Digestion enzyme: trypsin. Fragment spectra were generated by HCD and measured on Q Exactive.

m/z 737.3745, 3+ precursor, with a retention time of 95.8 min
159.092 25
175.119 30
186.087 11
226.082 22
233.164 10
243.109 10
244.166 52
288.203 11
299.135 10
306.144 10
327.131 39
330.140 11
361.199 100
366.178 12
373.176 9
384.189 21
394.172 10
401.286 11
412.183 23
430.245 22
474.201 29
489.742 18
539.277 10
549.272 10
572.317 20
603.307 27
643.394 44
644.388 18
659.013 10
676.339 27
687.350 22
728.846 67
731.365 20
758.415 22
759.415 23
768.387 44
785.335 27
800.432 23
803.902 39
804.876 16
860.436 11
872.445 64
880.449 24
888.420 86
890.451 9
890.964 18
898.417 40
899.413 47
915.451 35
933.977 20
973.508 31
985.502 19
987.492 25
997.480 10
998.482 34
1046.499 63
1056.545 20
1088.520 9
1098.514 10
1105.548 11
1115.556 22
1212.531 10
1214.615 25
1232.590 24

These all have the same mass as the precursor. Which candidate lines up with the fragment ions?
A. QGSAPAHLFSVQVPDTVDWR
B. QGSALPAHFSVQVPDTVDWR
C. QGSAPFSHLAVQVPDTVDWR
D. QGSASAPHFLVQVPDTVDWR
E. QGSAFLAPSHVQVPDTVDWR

Answer E: QGSAFLAPSHVQVPDTVDWR.

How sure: 0.99
Fragment ions:
361.199: y2
888.420: y7
768.387: y13 2+
803.902: y14 2+
327.131: b4-NH3
175.119: y1
474.201: b5-NH3
603.307: b12-H2O 2+
676.339: y5
1214.615: y10
159.092: immonium W
987.492: y8
1115.556: y9
731.365: parent-H2O 3+
933.977: y16 2+
489.742: b10-H2O 2+
860.436: y15 2+
1105.548: parent 2+
186.087: b2
306.144: int. SAF
549.272: y9-H2O 2+
1098.514: y9-NH3
539.277: b11-H2O 2+